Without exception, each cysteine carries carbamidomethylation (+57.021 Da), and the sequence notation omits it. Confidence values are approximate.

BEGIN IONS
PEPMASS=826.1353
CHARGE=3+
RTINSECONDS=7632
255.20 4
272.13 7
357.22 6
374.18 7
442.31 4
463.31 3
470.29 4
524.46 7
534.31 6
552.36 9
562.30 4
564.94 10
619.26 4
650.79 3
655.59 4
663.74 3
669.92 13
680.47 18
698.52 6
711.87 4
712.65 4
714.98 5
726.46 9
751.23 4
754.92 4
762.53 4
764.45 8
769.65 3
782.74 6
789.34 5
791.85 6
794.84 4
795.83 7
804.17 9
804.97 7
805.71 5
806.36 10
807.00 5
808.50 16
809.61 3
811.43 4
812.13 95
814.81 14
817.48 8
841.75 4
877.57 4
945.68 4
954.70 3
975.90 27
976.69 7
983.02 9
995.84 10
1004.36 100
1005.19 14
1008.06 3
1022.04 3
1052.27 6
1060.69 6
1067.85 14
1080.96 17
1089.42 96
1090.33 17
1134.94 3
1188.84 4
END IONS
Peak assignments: 374.18 y4, 564.94 y11++, 791.85 y15++, 841.75 y16++ +V, 975.90 y18++ +PK(+43.01), 1004.36 y19++ +G, 1060.69 y20++ +I, 1089.42 y21++ +G, 470.29 b4, 877.57 b8-NH3, 272.13 a2, 669.92 y19+++ or y13-H2O++, 726.46 y14-H2O++ or y21+++
Top candidate: WIGIGPK(+43.01)VLILDEPTRGVDVGAK, unlikely, 35%; or none of these, likely, 65%

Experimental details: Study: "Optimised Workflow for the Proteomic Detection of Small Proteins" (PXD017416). Sample species: Bacillus subtilis subsp. subtilis str. 168. The sample: strain: 168 trp+; material: cells; extract: Lys-C digest; method: LTQ Orbitrap Elite, CID. Dissociation method: CID. Expect fragment mass errors of up to 0.5 m/z.